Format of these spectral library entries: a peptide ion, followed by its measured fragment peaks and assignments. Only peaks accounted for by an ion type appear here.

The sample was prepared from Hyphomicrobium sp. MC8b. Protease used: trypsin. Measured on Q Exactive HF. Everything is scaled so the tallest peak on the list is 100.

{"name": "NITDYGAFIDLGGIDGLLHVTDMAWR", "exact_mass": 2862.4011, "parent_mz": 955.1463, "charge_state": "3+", "mzs": [199.180, 200.139, 201.122, 217.081, 227.175, 228.134, 229.117, 276.135, 329.181, 336.119, 343.159, 361.197, 376.188, 407.157, 563.276, 678.300, 779.351, 792.389, 820.906, 877.457, 878.416, 984.497, 991.504, 1015.475, 1091.542, 1128.559, 1298.662, 1413.689, 1526.792, 1583.791, 1640.820, 1753.885], "intensities": [50, 100, 7, 7, 35, 42, 8, 8, 9, 8, 11, 8, 19, 8, 56, 10, 41, 7, 16, 12, 39, 21, 7, 53, 25, 37, 48, 32, 6, 13, 38, 11], "ann": ["int LL-CO", "a2", "int VT", "int TD", "int LL", "b2", "int ID", "int GAF", "b3", "int DYG", "int DLGG", "y2", "int FID", "int DYGA", "y4", "y5", "y6", "y14^2", "y15^2", "y16^2", "y7", "b19-H2O^2", "y18^2", "y8", "y20-H2O^2", "y9", "y11", "y12", "y13", "y14", "y15", "y16"]}
Assignment confidence: 90%